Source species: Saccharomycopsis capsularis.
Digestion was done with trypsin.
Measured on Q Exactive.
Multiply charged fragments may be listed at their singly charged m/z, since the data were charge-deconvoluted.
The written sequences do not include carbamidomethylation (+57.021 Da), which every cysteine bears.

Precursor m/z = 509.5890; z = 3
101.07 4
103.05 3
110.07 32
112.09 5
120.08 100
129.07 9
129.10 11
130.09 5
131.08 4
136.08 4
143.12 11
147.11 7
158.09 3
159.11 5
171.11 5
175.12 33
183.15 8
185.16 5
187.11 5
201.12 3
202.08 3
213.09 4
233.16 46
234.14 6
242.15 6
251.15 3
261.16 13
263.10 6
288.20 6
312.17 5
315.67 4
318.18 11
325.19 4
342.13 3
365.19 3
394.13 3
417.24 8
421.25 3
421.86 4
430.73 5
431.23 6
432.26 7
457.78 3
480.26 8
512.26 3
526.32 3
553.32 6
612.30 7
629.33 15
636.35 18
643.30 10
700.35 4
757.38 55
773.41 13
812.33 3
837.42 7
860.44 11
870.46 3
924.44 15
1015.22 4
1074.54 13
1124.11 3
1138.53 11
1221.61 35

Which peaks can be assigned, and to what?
{"a2": 101.07, "Imm-H": 110.07, "Imm-R-NH3": 112.09, "Imm-F": 120.08, "b2": 129.07, "y1-NH3": 158.09, "y1": 175.12, "b3": 242.15, "y2": 312.17, "int(GIF)": 318.18, "y8-CH4SO²⁺": 480.26, "y8²⁺": 512.26, "y4": 553.32, "y5-CH4SO": 636.35, "y10²⁺": 643.30, "y5": 700.35, "y6-CH4SO": 773.41, "y6": 837.42, "y7": 924.44, "y9-CH4SO": 1074.54, "y9": 1138.53, "y10-CH4SO": 1221.61}

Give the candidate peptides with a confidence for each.
AGIFDVSHM(+15.99)LQHR
Estimated confidence: secure

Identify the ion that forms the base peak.
m/z 120.08 is Imm-F: the immonium ion of phenylalanine.

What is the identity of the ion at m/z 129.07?
The peak at m/z 129.07 is the ion b2, which here means the first 2 residues (AG), charge 1+.

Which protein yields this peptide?
Aminomethyltransferase (DASC09_028200, A0AAV5QMD1, Saccharomycopsis crataegensis), residues 48 to 60.